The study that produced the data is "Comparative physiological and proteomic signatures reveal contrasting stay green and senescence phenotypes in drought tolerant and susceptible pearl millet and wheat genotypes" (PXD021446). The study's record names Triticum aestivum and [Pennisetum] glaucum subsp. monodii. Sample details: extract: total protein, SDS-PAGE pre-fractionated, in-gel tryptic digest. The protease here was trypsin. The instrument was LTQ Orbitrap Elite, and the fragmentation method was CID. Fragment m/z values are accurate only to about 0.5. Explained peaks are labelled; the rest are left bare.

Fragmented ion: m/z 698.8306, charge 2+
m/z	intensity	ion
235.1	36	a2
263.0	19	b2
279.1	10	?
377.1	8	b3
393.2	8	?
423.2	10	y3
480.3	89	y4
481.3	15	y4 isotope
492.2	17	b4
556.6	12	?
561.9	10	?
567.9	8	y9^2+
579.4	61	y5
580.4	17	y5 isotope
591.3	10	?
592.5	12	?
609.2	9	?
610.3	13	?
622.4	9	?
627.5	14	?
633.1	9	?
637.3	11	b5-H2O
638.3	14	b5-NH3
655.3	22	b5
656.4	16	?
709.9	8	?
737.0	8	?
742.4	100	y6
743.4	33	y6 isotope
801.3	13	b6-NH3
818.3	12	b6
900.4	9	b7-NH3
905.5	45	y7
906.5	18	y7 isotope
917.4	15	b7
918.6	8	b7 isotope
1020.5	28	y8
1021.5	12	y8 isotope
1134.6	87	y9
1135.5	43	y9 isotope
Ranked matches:
#1 YVNDYYVGTFR [near certain, 99%]
Precursor error: +0.5 ppm
Measured neutral mass: 1395.647 Da